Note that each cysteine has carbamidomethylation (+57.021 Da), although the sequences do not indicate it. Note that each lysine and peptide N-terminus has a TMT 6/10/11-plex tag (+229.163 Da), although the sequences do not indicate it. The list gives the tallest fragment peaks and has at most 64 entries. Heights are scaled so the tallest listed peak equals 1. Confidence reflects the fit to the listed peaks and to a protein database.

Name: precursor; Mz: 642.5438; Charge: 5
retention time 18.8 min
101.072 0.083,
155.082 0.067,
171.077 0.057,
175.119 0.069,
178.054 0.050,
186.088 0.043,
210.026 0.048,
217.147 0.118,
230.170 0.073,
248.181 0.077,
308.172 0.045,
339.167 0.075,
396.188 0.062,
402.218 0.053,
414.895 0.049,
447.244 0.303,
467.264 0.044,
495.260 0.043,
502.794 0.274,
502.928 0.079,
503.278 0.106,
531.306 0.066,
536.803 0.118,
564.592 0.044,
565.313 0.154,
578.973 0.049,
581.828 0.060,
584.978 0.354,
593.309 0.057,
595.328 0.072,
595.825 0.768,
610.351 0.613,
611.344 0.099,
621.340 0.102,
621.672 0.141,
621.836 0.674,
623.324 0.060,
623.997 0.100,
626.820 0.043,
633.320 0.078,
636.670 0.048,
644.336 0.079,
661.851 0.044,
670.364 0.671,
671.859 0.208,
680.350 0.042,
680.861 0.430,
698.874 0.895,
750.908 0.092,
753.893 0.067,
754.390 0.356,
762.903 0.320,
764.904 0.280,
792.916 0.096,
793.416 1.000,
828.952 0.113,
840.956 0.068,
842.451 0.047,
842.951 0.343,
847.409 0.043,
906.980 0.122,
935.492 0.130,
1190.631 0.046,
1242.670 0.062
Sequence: unidentified
Neutral mass: 3207.683 Da

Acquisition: Sample origin: Rattus norvegicus. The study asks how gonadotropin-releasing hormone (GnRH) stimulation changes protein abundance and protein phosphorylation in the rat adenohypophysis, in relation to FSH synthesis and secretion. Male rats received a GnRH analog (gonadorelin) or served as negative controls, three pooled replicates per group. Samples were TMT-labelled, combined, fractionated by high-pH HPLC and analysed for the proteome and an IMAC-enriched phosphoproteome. Sample conditions: material: adenohypophysis; multiplexed conditions: negative control and GnRH (gonadorelin) treated. The sample was digested using trypsin. Fragmentation by HCD; spectra measured on Q Exactive HF.